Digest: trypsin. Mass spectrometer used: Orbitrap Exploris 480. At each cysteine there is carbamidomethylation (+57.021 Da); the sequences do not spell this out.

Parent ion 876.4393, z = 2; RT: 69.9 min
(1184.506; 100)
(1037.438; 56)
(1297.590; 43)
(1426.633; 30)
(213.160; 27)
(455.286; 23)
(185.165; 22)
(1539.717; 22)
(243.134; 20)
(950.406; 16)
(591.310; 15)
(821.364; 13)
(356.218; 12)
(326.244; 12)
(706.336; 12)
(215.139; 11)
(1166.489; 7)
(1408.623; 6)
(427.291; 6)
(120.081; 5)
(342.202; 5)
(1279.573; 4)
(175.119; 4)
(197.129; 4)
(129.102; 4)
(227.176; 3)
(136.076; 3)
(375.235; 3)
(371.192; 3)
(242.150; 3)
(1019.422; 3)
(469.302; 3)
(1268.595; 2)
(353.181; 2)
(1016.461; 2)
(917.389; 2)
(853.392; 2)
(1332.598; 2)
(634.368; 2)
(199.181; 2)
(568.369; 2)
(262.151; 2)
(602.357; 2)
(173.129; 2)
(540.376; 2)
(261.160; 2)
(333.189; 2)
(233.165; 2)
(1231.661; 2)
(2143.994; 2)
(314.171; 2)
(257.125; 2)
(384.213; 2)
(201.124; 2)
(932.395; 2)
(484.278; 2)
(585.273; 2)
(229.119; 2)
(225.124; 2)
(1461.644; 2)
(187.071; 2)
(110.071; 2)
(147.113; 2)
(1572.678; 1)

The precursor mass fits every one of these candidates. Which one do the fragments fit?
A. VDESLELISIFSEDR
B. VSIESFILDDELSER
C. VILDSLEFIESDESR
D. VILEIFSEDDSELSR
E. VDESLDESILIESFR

D = VILEIFSEDDSELSR. b and y ion matches: 2 for A, 1 for B, 6 for C, 16 for D and 1 for E.

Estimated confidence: 0.99
Peaks accounted for: immonium F = 120.081, int. LS-CO = 173.129, y1 = 175.119, a2 = 185.165, int. IL-CO = 199.181, int. LS = 201.124, b2 = 213.160, int. LE-CO = 215.139, int. LE-H2O = 225.124, int. IL = 227.176, int. IF-CO = 233.165, int. LE = 243.134, int. IF = 261.160, y2 = 262.151, b3 = 326.244, int. ILE = 356.218, y3 = 375.235, a4 = 427.291, b4 = 455.286, int. ILEI = 469.302, a5 = 540.376, b5 = 568.369, y5 = 591.310, y6 = 706.336, y7 = 821.364, y8-H2O = 932.395, y8 = 950.406, y9-H2O = 1019.422, y9 = 1037.438, y10-H2O = 1166.489, y10 = 1184.506, y11-H2O = 1279.573, y11 = 1297.590, y12-H2O = 1408.623, y12 = 1426.633, y13 = 1539.717